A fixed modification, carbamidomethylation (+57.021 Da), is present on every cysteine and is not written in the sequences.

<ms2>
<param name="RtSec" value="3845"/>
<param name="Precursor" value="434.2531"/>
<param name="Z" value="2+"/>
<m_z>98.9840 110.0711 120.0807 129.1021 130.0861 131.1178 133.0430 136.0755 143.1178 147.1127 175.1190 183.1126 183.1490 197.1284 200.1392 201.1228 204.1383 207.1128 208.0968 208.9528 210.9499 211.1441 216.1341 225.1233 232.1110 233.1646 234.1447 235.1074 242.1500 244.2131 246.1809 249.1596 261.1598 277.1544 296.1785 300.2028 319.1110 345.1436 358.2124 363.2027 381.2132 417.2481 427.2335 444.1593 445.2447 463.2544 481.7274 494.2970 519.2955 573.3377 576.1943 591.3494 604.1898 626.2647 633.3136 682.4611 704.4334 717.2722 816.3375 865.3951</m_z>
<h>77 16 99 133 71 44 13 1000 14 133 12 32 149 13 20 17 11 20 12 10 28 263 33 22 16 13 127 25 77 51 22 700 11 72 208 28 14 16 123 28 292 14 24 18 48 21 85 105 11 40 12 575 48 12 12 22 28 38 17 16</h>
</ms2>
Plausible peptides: {"YLPLFSK": "98%"}
Modified residues: none | Chemical formula: C44H66N8O10 | Cleavages seen: 6 of 6 | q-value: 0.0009 | Order taken from the database: none
What each peak is: 147.1127 [y1]; 234.1447 [y2]; 381.2132 [y3]; 494.2970 [y4]; 591.3494 [y5]; 296.1785 [y5++]; 704.4334 [y6]; 277.1544 [b2]; 129.1021 [y1-H2O]; 130.0861 [y1-NH3]; 216.1341 [y2-H2O]; 363.2027 [y3-H2O]; 573.3377 [y5-H2O]; 249.1596 [a2]; 183.1490 [int(LP-CO)]; 207.1128 [int(FS-CO)]; 211.1441 [int(LP)]; 233.1646 [int(LF-CO)]; 235.1074 [int(FS)]; 261.1598 [int(LF)]; 358.2124 [int(PLF)]; 445.2447 [int(PLFS)]; 120.0807 [F immonium]; 136.0755 [Y immonium]

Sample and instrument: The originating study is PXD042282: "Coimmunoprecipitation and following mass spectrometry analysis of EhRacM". Organism of origin: Entamoeba histolytica HM-1:IMSS. Conditions of this sample: strain: HM-1:IMSS; material: trophozoites; genotype: empty vector (pEhEx-HA mock); treatment: DSP crosslinking; medium: BIS medium; extract: anti-HA co-immunoprecipitation eluate. The peptides result from digestion with trypsin. Spectra from Orbitrap Fusion Lumos.